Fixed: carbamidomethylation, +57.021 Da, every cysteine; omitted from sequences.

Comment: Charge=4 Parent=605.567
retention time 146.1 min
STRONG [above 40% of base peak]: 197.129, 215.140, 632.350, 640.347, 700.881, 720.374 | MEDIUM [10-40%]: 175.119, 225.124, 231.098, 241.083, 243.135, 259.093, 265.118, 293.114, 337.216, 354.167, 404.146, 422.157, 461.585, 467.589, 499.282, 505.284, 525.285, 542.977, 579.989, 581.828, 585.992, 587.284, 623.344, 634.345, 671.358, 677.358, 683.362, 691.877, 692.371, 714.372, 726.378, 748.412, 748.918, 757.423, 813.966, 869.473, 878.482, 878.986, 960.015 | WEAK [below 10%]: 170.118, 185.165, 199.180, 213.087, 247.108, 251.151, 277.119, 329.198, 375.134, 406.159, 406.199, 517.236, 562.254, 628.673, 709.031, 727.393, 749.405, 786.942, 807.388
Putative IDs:
- EIEEYELLHTLNFDSVRRR | almost certain
Mods: none
Molecular formula: C106H167N31O34
Monoisotopic mass: 2418.2292 Da
Share of listed intensity explained: 69%
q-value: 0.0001
From protein: Phospholipid-transporting ATPase 11C (Atp11c, Q9QZW0)
Position in protein: 528-546
Protein's organism: Mus musculus
Observed mass: 2418.239 Da
Order taken from the database: E1-I2, N12-D14, S15-R18
Assigned peaks:
y1 175.119
a2 215.140
b2-H2O 225.124
EE-CO internal 231.098
EE-H2O internal 241.083
b2 243.135
LH internal 251.151
EE internal 259.093
EY-CO internal 265.118
EY internal 293.114
y5^2 337.216
b3-H2O 354.167
EEY-H2O internal 404.146
YEL internal 406.199
EEY internal 422.157
y11^3 467.589
y12^3 505.284
y8^2 525.285
y13^3 542.977
y9^2 581.828
y14^3 585.992
y10-H2O^2 623.344
y10^2 632.350
y15^3 640.347
y16^3 683.362
y11-H2O^2 691.877
y11-NH3^2 692.371
y11^2 700.881
y17^3 726.378
y12-H2O^2 748.412
y12-H2O^2 iso1 748.918
y12^2 757.423
y13^2 813.966
y14-H2O^2 869.473
y14^2 878.482
y14^2 iso1 878.986
y15^2 960.015

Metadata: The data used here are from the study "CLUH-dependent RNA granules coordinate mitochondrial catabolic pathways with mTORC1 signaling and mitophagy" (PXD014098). The sample derives from Mus musculus. Conditions of this sample: material: primary hepatocytes; genotype: liver-specific Cluh knockout. Proteins were cut into peptides with trypsin. The fragmentation method was HCD, and the measurements were made on Q Exactive.